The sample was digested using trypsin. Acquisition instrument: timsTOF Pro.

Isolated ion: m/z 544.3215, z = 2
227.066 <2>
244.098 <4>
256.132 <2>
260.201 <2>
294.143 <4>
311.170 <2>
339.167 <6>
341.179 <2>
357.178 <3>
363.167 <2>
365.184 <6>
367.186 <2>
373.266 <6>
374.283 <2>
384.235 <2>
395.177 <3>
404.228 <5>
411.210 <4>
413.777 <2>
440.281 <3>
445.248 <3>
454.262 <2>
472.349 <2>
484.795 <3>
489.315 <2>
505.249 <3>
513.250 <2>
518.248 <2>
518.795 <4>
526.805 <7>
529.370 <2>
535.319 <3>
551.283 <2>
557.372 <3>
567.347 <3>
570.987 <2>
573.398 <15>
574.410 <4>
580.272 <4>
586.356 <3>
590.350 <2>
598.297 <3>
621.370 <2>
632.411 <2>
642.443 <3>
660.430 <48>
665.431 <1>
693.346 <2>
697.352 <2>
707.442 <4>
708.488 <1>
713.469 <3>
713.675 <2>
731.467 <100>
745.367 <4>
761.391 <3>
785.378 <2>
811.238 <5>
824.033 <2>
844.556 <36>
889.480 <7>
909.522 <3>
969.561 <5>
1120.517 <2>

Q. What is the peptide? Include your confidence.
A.
* ENLASTVILK (near certain, 99%)

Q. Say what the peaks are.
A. {"260.20": "y2 +LK", "472.35": "y4 +VI", "573.40": "y5 +T", "660.43": "y6 +S", "731.47": "y7 +A", "844.56": "y8 +L", "357.18": "b3 +ENL", "413.78": "y8-18^2", "227.07": "b2-17", "339.17": "b3-18", "697.35": "b7-18", "535.32": "p-18^2"}

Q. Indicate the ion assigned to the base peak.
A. Identity of m/z 731.467: y7 - the last 7 residues (ASTVILK), charge 1+.

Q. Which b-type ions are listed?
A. b3.

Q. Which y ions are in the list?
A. y2, y4, y5, y6, y7 and y8.

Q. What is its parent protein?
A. HECT domain-containing protein (L916_21469, W2HRA2), residues 3849 to 3858; number of other genes with the same peptide: 4.